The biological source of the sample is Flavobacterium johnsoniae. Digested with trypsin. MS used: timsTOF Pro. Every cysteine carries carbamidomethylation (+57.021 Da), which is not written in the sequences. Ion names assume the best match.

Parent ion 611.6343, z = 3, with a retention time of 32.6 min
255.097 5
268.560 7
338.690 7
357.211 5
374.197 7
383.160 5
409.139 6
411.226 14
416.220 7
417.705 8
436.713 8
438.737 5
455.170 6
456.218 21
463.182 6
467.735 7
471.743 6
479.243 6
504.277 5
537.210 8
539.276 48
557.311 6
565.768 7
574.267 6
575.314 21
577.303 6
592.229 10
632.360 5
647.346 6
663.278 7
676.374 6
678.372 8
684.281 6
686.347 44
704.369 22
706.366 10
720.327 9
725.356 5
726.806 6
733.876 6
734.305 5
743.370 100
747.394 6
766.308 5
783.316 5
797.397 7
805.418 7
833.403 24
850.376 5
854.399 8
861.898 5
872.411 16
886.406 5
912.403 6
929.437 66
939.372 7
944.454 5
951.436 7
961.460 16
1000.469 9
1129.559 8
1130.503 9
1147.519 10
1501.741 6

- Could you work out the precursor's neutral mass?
  1831.881 Da; that is (m/z − 1.00728) times 3.

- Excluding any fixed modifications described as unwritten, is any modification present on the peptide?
  Negative.

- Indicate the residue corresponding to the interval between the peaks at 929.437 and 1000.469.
  That is a gap of 71.032, so it matches alanine (A) (residue mass 71.037).

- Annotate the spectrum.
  [(411.226, "y3"), (539.276, "y5"), (686.347, "y6"), (743.370, "y7"), (872.411, "y8"), (436.713, "y8²⁺"), (929.437, "y9"), (1000.469, "y10"), (357.211, "b3"), (575.314, "b5"), (704.369, "b6"), (833.403, "b7"), (961.460, "b9"), (1147.519, "b11"), (574.267, "b11²⁺"), (725.356, "y7-H2O"), (854.399, "y8-H2O"), (912.403, "y9-NH3"), (456.218, "y9-H2O²⁺"), (557.311, "b5-H2O"), (1130.503, "b11-NH3"), (463.182, "int DAFE")]

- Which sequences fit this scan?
  1. LKDAFEEAGEGFGATYK [0.90]

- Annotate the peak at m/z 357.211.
  Assignment for m/z 357.211: b3, i.e. the first 3 residues (LKD), charge 1+.

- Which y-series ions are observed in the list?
  y3, y5, y6, y7, y8, y9 and y10.